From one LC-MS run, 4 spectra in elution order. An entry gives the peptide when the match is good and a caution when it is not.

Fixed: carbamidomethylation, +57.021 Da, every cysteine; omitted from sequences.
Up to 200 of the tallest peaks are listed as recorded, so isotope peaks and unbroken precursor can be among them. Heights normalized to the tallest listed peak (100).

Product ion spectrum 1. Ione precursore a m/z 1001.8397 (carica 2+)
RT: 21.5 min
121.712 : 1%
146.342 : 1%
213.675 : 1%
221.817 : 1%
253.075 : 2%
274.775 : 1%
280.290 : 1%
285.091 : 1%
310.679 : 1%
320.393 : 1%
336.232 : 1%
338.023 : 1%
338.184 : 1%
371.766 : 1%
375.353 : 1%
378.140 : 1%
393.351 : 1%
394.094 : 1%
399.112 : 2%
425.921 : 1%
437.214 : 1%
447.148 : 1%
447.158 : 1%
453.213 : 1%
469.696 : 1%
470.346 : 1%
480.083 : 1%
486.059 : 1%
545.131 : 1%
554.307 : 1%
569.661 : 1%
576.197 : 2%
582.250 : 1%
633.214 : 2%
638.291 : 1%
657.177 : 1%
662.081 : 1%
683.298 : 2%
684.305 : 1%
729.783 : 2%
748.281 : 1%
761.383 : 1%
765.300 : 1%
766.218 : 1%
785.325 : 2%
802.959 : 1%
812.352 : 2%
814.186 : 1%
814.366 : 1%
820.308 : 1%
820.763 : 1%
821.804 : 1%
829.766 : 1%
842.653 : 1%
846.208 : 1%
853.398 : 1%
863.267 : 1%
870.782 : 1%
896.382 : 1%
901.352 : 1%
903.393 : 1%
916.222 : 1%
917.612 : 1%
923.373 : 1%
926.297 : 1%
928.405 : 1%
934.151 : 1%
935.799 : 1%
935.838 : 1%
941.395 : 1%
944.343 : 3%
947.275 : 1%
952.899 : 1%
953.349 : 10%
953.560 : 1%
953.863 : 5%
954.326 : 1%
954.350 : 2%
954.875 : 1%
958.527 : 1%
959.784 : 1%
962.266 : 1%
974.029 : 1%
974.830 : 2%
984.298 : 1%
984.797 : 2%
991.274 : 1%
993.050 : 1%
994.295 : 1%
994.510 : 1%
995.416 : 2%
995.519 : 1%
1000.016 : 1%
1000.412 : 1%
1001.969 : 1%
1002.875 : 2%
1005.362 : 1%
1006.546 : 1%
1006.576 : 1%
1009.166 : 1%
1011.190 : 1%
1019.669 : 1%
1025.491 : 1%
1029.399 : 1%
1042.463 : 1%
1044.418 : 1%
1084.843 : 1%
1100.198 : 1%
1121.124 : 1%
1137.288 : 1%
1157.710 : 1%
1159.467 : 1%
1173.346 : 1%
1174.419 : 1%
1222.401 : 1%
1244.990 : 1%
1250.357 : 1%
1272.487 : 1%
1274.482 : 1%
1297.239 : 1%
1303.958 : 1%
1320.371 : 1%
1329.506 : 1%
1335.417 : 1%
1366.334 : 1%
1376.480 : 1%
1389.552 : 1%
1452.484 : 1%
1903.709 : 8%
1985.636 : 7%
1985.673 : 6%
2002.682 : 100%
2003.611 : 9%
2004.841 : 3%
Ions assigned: no ion series assigned
What it could be: not identified
Measured neutral mass: 2001.665 Da

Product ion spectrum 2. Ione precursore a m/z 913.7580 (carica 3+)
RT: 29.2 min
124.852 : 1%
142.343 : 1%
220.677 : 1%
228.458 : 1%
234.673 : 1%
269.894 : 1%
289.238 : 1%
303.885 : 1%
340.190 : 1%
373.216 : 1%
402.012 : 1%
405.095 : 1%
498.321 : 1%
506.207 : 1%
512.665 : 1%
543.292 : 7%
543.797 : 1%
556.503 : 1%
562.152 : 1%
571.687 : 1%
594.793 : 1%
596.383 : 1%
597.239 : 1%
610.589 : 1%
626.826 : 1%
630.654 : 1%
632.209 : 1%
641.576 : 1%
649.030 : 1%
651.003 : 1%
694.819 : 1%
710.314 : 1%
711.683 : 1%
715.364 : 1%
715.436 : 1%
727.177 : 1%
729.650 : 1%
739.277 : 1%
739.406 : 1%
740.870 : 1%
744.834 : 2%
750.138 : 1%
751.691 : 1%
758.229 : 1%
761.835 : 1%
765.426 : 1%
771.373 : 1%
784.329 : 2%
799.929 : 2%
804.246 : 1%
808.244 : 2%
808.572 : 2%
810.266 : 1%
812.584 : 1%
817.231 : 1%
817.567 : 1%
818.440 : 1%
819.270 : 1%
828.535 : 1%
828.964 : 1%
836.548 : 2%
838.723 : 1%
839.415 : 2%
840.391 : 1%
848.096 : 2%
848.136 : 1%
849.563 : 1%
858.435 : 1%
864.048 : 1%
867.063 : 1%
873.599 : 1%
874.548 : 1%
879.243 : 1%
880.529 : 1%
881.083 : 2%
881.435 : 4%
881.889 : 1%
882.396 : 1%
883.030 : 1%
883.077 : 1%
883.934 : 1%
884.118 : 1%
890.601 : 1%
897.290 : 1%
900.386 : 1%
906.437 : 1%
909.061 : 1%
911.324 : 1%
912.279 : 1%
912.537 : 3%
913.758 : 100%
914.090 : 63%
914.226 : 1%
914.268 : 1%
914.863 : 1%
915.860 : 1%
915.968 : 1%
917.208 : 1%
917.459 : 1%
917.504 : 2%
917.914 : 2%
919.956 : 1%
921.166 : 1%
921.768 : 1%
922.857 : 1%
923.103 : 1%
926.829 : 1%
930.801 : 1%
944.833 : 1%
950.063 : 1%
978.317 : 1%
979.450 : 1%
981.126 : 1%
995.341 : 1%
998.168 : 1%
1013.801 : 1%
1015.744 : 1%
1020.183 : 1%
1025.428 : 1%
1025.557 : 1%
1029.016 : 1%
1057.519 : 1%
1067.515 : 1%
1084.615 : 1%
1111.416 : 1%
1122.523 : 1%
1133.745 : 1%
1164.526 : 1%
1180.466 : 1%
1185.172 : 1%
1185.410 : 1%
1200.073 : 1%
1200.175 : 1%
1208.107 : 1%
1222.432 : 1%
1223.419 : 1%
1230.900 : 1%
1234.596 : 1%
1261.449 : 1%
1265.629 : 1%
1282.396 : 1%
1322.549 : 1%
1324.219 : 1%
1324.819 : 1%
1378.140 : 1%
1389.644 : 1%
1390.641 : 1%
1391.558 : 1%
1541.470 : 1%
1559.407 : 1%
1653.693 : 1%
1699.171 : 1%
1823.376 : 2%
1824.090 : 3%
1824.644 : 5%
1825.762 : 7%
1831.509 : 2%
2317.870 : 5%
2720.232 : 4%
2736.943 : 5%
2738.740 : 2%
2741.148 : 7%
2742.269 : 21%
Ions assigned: no ion series assigned
What it could be: no reliable match
Measured neutral mass: 2738.252 Da

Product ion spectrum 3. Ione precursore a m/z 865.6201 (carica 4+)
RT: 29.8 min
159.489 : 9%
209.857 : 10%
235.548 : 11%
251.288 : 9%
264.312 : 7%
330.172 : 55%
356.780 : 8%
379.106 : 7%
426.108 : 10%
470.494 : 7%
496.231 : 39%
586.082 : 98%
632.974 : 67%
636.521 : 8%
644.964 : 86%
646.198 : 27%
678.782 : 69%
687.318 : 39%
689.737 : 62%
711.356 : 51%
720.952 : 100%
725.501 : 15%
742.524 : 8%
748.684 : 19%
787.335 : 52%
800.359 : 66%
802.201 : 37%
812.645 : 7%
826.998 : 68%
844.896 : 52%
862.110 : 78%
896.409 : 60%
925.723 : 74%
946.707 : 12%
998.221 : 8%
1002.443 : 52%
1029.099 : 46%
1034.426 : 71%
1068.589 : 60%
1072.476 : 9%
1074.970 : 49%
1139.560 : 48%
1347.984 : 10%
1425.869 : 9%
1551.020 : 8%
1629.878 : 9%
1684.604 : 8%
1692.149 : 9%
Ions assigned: no ion series assigned
What it could be: not identified
Measured neutral mass: 3458.451 Da

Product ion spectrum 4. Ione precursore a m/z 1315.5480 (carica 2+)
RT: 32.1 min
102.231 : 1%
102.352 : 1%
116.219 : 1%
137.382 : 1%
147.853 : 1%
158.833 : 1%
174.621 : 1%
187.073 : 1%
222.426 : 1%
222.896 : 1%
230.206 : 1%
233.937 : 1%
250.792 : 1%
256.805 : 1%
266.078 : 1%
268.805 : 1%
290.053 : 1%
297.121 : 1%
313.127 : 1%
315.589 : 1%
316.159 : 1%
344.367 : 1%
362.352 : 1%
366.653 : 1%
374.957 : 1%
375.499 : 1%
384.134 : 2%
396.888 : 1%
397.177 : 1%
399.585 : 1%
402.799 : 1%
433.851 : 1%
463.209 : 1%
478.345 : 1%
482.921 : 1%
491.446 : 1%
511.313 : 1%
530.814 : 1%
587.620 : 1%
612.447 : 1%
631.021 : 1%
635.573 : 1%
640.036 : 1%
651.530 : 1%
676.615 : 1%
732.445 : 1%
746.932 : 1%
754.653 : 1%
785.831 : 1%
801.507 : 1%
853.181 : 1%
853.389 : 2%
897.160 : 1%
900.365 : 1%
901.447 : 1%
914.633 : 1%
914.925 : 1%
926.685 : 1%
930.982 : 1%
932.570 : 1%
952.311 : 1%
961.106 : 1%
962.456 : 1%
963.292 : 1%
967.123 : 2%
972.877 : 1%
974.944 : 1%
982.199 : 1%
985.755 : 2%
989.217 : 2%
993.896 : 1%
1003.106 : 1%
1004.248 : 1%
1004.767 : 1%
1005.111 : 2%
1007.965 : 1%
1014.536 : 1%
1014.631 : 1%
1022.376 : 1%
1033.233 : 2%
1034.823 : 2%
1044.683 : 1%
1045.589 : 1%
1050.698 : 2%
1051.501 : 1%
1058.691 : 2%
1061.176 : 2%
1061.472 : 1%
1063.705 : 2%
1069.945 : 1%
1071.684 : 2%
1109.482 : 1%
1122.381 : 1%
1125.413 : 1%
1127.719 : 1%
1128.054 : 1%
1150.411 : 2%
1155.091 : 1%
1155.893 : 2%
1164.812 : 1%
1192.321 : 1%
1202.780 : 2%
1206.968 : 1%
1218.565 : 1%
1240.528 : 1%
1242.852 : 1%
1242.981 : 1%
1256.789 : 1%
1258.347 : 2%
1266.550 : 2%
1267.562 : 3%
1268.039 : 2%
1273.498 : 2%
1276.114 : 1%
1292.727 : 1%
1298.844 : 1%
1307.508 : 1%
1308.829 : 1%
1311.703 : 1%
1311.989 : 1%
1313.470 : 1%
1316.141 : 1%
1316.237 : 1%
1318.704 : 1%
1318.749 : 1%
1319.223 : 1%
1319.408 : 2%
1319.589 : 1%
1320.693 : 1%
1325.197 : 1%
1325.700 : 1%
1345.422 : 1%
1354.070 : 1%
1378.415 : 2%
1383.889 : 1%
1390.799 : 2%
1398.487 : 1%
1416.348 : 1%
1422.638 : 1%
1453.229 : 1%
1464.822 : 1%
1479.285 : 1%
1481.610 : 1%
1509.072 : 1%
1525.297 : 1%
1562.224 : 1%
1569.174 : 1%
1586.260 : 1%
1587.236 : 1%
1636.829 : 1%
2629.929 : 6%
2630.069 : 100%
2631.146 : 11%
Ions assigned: no ion series assigned
What it could be: not identified
Measured neutral mass: 2629.081 Da

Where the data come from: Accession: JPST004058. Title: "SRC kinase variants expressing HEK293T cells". The sample under study is from Homo sapiens. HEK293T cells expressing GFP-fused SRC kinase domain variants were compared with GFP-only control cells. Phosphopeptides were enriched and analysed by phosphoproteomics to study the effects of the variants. Sample details: strain: HEK293T; material: cell lysate; extract: TiO2 phosphopeptide enrichment. Enzymatic digestion was performed using trypsin.